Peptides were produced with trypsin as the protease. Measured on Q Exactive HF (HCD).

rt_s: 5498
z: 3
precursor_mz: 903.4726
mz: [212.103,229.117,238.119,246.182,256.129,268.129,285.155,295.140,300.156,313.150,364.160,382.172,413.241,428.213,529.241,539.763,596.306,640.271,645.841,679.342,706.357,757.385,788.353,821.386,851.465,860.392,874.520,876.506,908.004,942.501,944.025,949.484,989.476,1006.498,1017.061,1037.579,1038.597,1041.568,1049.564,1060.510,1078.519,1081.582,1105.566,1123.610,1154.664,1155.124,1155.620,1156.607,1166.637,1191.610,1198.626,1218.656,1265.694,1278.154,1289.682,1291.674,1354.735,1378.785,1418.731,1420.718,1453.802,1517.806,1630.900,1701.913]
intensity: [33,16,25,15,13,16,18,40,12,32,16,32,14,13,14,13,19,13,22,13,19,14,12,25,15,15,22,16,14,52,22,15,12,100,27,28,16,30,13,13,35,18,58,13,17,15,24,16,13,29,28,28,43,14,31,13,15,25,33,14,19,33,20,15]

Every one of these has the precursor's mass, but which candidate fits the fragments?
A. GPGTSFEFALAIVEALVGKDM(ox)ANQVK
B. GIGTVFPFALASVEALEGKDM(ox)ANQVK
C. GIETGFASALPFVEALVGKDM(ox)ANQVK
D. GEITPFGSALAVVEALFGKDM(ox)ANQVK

A. Matching b and y ions: 22 for A, 5 for B, 12 for C and 6 for D.

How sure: 0.99
Fragment annotation: 246.182 y2 +VK, 706.357 y6, 821.386 y7 +D, 949.484 y8 +K, 1006.498 y9 +G, 1105.566 y10 +V, 1218.656 y11 +L, 1289.682 y12 +A, 1418.731 y13 +E, 1517.806 y14 +V, 1630.900 y15 +I, 1701.913 y16 +A, 851.465 y16++, 908.004 y17++ +L, 1017.061 y19++ +FA, 1081.582 y20++ +E, 1155.124 y21++ +F, 1198.626 y22++ +S, 212.103 b3 +GPG, 313.150 b4 +T, 1078.519 b11, 1191.610 b12 +I, 757.385 y7-CH4SO, 942.501 y9-CH4SO, 1041.568 y10-CH4SO, 1354.735 y13-CH4SO, 1453.802 y14-CH4SO, 1166.637 y22-CH4SO++, 295.140 b4-H2O, 382.172 b5-H2O, 529.241 b6-H2O, 989.476 b10-H2O, 1060.510 b11-H2O, 285.155 a4, 229.117 internal-VE, 238.119 internal-PGT-H2O, 256.129 internal-PGT, 300.156 internal-VEA, 413.241 internal-AIVE, 1155.620 y21++ isotope